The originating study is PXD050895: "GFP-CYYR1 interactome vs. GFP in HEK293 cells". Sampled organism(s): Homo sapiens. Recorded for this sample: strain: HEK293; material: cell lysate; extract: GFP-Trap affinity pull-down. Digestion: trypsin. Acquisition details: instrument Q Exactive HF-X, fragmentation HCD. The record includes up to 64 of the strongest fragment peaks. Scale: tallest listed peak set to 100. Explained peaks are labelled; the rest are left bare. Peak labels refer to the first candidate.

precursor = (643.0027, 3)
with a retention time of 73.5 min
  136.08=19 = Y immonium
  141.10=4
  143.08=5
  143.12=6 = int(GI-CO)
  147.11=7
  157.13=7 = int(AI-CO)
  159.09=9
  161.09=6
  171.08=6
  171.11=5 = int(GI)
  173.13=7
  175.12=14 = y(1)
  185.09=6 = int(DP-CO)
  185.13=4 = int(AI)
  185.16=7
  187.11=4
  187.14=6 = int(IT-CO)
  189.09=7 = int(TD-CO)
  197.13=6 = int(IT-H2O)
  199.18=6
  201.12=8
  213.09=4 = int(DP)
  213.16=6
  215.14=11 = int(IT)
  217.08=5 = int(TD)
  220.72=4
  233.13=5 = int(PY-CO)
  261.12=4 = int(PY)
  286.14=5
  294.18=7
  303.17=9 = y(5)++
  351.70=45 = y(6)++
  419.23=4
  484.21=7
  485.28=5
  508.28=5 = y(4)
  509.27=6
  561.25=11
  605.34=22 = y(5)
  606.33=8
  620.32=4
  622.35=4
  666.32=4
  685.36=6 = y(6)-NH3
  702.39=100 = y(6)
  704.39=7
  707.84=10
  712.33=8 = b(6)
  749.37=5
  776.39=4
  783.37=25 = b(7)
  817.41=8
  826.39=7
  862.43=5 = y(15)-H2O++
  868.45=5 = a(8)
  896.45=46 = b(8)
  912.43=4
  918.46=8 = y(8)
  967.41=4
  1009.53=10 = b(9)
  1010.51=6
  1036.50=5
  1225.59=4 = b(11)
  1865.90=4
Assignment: KGTYFDAIITDPPYGIR
Probability correct: 99%
Modifications: none; Formula: C90H135N21O26; Precursor mass error: -1.3 ppm; Share of listed intensity explained: 66%; Cleavages seen: 8 of 16; Observed mass: 1925.986 Da